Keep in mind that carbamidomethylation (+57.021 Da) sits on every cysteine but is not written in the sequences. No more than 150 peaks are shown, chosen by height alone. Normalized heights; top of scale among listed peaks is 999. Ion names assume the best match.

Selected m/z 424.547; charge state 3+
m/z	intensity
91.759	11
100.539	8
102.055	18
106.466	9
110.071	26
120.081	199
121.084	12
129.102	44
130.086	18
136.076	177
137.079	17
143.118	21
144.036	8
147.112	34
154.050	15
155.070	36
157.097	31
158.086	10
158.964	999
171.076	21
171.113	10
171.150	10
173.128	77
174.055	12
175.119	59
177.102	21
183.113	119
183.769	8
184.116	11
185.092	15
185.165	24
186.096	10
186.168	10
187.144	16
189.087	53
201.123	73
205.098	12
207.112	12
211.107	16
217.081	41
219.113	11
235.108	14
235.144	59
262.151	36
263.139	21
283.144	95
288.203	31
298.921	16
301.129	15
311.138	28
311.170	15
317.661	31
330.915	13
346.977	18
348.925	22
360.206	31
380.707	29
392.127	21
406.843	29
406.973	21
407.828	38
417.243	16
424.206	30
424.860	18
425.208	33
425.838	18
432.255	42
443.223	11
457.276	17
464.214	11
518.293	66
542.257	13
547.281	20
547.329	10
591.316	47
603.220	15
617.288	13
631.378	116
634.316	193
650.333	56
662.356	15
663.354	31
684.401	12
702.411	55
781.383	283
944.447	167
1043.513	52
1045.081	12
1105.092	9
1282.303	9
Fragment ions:
175.119	y(1)
432.255	y(3)
547.281	y(4)
634.316	y(5)
317.661	y(5)²⁺
781.383	y(6)
944.447	y(7)
1043.513	y(8)
617.288	y(5)-NH3
464.214	y(7)-NH3²⁺
211.107	b(2)-H2O
102.055	a(1)
201.123	a(2)
120.081	Imm-F
136.076	Imm-Y
121.084	Imm-F iso1
137.079	Imm-Y iso1
Best match: EVVYFSDKER
Match probability: 99%
PTMs: none; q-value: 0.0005; From protein: Subtilase family protein (Modular protein) (NCAV_1557, A0A2K5ASV5); Protein positions: 388-397; Measured neutral mass: 1270.619 Da

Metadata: In terms of species, the sample is from Candidatus Nitrosocaldus cavascurensis. Conditions of this sample: material: cell membrane fraction; medium: freshwater medium with 1 mM ammonium chloride and 1 mM pyruvate; setting: bioreactor batch culture at 68 °C, pH 7.0; extract: n-dodecyl-beta-D-maltoside solubilized membrane proteins, blue-native PAGE gel bands. Protein digestion was performed with trypsin. Recorded on Q Exactive HF. Peaks come from MaxQuant's processed lists, in which most multiply charged fragments are given as 1+.